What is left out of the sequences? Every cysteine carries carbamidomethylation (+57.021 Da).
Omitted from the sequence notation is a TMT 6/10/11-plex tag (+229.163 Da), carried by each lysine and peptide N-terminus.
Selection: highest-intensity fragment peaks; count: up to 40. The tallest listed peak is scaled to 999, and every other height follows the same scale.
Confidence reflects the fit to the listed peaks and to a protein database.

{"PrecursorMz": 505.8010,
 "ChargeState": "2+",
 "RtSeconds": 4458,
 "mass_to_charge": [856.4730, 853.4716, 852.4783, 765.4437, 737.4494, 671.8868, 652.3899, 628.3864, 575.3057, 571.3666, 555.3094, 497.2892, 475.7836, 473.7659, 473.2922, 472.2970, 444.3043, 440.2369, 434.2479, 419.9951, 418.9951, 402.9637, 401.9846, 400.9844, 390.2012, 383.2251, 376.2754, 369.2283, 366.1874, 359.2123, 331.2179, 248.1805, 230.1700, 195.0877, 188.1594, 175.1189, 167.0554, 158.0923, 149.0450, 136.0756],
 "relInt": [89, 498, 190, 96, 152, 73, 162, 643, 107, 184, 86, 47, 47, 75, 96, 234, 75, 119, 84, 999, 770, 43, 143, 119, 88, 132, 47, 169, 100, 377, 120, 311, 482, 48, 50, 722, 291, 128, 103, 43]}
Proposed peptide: ELVGHAR
Est. probability: 0.99
Mods: only the fixed ones; Mass error: +0.3 ppm; Intensity explained: 45%; Backbone bonds with an ion: 6 of 6; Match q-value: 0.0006; Protein match: Coronin-2A (CORO2A, Q92828); Precursor neutral mass: 1009.587 Da; Order not shown by the fragments: none
Fragment assignments: y_1-NH3+ at 158.0923 | y_1+ at 175.1189 | tag ion at 230.1700 | a_1+ at 331.2179 | b_1+ at 359.2123 | y_3-NH3+ at 366.1874 | b_5++ at 383.2251 | y_4+ at 440.2369 | a_2+ at 444.3043 | b_2+ at 472.2970 | precursor-NH3++ at 497.2892 | b_3+ at 571.3666 | b_4+ at 628.3864 | y_6+ at 652.3899 | a_5+ at 737.4494 | b_5+ at 765.4437

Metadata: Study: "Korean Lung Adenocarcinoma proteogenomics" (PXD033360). Taxonomy: Homo sapiens. The digestion used trypsin. Instrument: Q Exactive (fragmentation by HCD).